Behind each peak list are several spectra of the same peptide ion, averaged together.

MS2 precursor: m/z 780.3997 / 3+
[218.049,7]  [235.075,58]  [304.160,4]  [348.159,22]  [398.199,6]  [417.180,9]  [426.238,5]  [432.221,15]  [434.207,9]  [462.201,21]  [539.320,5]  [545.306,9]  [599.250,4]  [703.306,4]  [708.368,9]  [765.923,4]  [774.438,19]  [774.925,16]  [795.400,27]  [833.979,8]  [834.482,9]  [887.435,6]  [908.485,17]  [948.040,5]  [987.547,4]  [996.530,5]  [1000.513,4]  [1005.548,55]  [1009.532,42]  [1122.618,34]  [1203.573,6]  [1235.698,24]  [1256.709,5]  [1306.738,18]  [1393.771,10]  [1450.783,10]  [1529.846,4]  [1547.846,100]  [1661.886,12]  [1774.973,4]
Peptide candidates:
#1 ACRSM(+15.99)LNPGSALLTLSYLGAER (confident, 99%)
PTMs: oxidation on M5
Calculated monoisotopic mass: 2338.1773 Da
Share of listed intensity explained: 71%
Cleavages seen: 15 of 21
Organism: Escherichia coli
Residues the ladder does not order: A1-M5, G19-A20, E21-R22
Peak labels: int SM(+15.99) (235.08) | y2 (304.16) | int SM(+15.99)L (348.16) | int PGSAL (426.24) | y4 (432.22) | int SM(+15.99)LN (462.20) | int PGSALL (539.32) | y5 (545.31) | y6 (708.37) | y7 (795.40) | y8 (908.49) | y9 (1009.53) | y10 (1122.62) | y11 (1235.70) | y12 (1306.74) | y13 (1393.77) | y14 (1450.78) | y15-18 (1529.85) | y15 (1547.85) | y16 (1661.89) | y17 (1774.97)

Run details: Species: Escherichia coli. The data were collected using HCD fragmentation.